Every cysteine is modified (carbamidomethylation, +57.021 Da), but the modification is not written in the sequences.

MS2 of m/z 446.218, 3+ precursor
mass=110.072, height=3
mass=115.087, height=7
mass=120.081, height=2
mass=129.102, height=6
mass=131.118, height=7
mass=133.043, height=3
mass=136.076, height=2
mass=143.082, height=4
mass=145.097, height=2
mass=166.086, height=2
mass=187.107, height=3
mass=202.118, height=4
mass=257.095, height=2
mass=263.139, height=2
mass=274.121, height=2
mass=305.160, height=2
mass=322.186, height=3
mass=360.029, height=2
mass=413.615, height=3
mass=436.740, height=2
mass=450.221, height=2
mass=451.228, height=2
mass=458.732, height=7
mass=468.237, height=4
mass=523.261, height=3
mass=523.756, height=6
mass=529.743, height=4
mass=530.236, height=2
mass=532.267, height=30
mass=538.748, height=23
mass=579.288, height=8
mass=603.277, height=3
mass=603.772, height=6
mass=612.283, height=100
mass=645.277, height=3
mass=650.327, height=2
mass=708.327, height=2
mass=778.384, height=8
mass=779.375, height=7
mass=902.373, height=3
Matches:
#1 ICQRAEGAERF: 99%
Mods: only the fixed ones; Elemental formula: C55H89N19O18S; Calculated monoisotopic mass: 1335.6354 Da; Intensity explained: 64%; Bonds covered: 9 of 10; Protein match: Endonuclease domain-containing 1 protein (ENDOD1, O94919); Location: 55-65; Taxon: Homo sapiens; Cleavage: one end was not made by the enzyme; Stretches of unproven order: G7-A8
Marked peaks:
166.086	y1
322.186	y2
451.228	y3
579.288	y5
708.327	y6
779.375	y7
468.237	y8++
532.267	y9++
612.283	y10++
274.121	b2
305.160	y2-NH3
523.261	y9-H2O++
523.756	y9-NH3++
603.277	y10-H2O++
603.772	y10-NH3++
120.081	immonium F
133.043	immonium C(cam)

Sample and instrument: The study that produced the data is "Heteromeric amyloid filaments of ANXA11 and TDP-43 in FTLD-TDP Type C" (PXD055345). The sample originates from Homo sapiens. Sample conditions: material: prefrontal cortex, sarkosyl-insoluble filament extract; clinical group: FTLD-TDP type C; extract: sarkosyl-insoluble, chymotrypsin digest; fraction: 1. The enzyme used for digestion was chymotrypsin. Peptides were fragmented with HCD and the spectra were recorded on Q Exactive Plus.